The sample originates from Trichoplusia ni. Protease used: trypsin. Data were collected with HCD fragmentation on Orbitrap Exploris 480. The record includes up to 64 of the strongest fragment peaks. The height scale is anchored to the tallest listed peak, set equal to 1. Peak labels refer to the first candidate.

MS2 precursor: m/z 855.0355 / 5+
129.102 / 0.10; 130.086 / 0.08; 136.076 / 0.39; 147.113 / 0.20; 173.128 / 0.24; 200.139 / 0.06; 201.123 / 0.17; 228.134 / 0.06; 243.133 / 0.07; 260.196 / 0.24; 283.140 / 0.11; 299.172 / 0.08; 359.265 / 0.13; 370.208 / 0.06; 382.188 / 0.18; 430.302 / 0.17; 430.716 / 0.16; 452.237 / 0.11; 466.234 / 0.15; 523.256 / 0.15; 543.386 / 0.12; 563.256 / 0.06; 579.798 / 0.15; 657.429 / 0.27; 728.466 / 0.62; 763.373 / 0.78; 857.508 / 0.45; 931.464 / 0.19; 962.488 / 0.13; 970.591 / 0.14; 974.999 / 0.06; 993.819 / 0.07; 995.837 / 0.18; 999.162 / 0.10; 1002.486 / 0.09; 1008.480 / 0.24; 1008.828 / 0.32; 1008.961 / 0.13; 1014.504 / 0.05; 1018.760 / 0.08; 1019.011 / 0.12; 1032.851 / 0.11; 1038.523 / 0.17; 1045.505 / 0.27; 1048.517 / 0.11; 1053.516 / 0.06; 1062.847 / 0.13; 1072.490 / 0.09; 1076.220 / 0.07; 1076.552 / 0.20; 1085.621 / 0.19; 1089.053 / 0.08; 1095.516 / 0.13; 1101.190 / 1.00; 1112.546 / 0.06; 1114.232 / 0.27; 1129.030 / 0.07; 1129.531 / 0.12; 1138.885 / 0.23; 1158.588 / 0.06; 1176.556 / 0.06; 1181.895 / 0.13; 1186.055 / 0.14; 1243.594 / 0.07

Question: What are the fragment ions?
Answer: 147.113: y1 +K | 260.196: y2 +L | 359.265: y3 +V | 430.302: y4 +A | 543.386: y5 +L | 657.429: y6 +N | 728.466: y7 +A | 857.508: y8 +E | 970.591: y9 +L | 1085.621: y10 +D | 1112.546: y19 2+ | 995.837: y25 3+ | 1038.523: y26 3+ +Q | 1076.220: y27 3+ +L | 1114.232: y28 3+ +N | 201.123: b2 +SI | 763.373: b6 | 382.188: b6 2+ | 430.716: b7 2+ +P | 931.464: b8 +A | 466.234: b8 2+ | 1045.505: b9 +N | 523.256: b9 2+ | 1158.588: b10 +L | 579.798: b10 2+ | 974.999: b16 2+ | 1089.053: b18 2+ +VE | 1062.847: b26 3+ | 1101.190: b27 3+ +D | 1138.885: b28 3+ +L | 1181.895: b29 3+ +E | 129.102: y1-H2O | 130.086: y1-NH3 | 173.128: a2 | 200.139: int NL-CO | 228.134: int NL | 243.133: int IE | 283.140: int NPA | 299.172: int ANL | 370.208: int ANLA | 563.256: int ERYN | 136.076: imm. Y | 1076.552: y27 3+ 13C

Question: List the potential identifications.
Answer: SIERYNPANLQTLERYVEMQSRENTYDLEANLAVLK
Confidence: 0.99

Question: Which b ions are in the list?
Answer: b2, b6, b7, b8, b9, b10, b16, b18, b26, b27, b28 and b29.

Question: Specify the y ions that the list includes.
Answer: y1, y2, y3, y4, y5, y6, y7, y8, y9, y10, y19, y25, y26, y27 and y28.